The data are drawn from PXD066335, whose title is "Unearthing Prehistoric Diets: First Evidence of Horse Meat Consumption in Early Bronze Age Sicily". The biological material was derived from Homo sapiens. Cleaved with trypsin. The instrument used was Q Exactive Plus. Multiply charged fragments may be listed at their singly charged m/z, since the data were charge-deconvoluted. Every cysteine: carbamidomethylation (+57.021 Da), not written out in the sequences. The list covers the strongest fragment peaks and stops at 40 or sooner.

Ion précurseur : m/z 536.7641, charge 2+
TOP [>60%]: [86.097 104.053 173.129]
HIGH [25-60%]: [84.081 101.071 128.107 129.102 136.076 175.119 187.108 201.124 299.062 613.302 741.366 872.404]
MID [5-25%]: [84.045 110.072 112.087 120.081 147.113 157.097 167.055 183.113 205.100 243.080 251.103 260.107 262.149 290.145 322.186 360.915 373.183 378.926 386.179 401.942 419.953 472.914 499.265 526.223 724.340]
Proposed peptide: VTMQNLND(-h2o)R
Assignment confidence: 75%
Fragment annotation: 175.119 = y1+, 386.179 = y3+, 499.265 = y4+, 613.302 = y5+, 741.366 = y6+, 872.404 = y7+, 201.124 = b2+, 724.340 = y6-NH3+, 183.113 = b2-H2O+, 173.129 = a2+, 260.107 = MQ internal, 84.045 = Q-NH3 immonium, 86.097 = L/I immonium, 101.071 = Q immonium, 104.053 = M immonium, 112.087 = R-NH3 immonium